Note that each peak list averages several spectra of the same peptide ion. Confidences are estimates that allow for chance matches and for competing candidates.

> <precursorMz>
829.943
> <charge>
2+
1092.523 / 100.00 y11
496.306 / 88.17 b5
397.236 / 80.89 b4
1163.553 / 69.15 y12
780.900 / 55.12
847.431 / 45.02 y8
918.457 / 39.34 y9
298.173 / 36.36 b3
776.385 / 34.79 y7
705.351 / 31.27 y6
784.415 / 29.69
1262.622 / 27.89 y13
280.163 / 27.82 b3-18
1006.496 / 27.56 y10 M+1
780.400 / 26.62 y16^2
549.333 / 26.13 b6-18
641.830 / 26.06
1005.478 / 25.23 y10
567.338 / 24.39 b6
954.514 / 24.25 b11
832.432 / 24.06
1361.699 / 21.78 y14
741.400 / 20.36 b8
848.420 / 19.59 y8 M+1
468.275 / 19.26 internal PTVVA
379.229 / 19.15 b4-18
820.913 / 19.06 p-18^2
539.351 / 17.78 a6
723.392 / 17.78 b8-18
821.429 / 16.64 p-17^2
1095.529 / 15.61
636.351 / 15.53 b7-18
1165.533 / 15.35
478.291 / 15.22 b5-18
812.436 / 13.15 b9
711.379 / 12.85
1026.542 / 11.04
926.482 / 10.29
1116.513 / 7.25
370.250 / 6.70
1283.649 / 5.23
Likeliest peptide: VPTVVASSAAAAQEVMK (0.99)
Modified residues: none
Chemical formula: C71H123N19O24S
Explained intensity: 81%
Backbone bonds with an ion: 10 of 16
Order taken from the database: P2-T3, A12-K17

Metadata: The biological material was derived from Zea mays. Which fragmentation method? CID.